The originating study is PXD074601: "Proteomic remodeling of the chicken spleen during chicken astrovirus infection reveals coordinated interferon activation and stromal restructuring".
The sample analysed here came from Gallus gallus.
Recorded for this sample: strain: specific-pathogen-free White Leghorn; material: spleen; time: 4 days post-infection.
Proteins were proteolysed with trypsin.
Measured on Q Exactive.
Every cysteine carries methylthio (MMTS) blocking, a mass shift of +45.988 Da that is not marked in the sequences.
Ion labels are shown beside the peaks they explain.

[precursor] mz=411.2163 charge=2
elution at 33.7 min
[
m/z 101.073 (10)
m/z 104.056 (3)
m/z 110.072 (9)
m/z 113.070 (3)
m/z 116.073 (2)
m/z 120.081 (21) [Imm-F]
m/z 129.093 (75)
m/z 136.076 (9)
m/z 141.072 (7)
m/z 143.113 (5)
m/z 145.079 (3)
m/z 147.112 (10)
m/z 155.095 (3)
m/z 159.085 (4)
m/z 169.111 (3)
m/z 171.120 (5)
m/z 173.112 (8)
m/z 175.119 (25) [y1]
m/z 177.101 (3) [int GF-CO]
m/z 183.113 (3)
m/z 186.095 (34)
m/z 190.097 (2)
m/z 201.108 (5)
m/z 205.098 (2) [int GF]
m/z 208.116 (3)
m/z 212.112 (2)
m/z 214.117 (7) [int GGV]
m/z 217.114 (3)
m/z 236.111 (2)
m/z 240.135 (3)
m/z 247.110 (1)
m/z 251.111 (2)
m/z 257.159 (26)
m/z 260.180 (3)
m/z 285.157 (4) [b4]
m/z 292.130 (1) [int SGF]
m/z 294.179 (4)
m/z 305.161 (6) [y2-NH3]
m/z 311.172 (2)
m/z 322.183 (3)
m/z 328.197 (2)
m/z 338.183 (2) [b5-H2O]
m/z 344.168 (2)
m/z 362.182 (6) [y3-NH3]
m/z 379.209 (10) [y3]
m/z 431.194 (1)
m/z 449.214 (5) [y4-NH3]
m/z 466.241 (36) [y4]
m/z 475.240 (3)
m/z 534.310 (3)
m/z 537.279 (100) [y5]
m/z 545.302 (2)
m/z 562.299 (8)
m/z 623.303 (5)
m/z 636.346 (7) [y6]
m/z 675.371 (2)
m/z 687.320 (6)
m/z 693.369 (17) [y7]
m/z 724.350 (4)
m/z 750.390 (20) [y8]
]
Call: AGGVASGFR (prob. 0.99)
Mods: none
Theoretical neutral mass: 820.4192 Da
Cleavages seen: 7 of 8
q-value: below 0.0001
Taxon: Gallus gallus
Precursor neutral mass: 820.418 Da